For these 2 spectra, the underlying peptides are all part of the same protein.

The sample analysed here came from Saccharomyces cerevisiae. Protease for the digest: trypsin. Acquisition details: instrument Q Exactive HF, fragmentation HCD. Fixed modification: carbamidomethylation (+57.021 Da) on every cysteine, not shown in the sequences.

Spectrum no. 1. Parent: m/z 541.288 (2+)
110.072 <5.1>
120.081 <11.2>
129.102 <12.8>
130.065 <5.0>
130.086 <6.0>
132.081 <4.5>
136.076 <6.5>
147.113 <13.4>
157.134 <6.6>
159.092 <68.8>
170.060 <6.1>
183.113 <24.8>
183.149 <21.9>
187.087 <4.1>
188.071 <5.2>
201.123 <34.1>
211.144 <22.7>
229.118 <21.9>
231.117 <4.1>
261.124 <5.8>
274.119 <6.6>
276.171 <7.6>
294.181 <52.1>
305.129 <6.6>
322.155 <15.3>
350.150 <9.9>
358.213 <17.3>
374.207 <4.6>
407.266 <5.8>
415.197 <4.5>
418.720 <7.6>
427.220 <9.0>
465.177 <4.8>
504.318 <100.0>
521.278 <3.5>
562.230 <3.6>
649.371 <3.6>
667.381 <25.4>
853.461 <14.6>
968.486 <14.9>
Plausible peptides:
1. LDWYPIFK (near certain)
Interpreted peaks:
120.08  imm(F)
129.10  y1-H2O
130.09  y1-NH3
136.08  imm(Y)
147.11  y1
159.09  imm(W)
183.15  int. PI-CO
201.12  a2
211.14  int. PI
229.12  b2
261.12  int. YP
276.17  y2-H2O
294.18  y2
322.16  int. WY-CO
350.15  int. WY
358.21  int. PIF
374.21  int. YPI
407.27  y3
415.20  b3
418.72  y6-NH3(2+)
465.18  int. DWY
504.32  y4
521.28  int. YPIF
562.23  int. DWYP
667.38  y5
853.46  y6
968.49  y7

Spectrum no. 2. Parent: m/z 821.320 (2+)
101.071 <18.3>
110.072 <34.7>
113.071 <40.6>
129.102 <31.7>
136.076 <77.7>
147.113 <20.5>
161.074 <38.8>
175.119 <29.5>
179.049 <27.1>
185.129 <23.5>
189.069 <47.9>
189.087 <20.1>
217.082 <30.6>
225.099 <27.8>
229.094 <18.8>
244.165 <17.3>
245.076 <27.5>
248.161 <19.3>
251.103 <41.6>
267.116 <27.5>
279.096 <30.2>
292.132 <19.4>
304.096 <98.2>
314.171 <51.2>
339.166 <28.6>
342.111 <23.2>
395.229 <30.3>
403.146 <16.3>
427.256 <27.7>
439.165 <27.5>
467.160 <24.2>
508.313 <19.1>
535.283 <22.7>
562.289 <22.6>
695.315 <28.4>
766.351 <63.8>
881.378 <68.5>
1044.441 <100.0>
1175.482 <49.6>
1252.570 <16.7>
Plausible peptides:
1. GMDYMYDACSTTAR (near certain)
Interpreted peaks:
136.08  imm(Y)
161.07  a2
175.12  y1
189.07  b2
189.09  int. ST
251.10  int. DY-CO
279.10  int. DY
304.10  b3
439.17  a4
467.16  b4
535.28  y5
695.32  y6
766.35  y7
881.38  y8
1044.44  y9
1175.48  y10

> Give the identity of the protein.
Ketol-acid reductoisomerase, mitochondrial (ILV5, P06168).

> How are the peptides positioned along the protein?
GMDYMYDACSTTAR (308-321), LDWYPIFK (325-332).

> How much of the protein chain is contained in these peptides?
Coverage = 22/395 residues = 6%.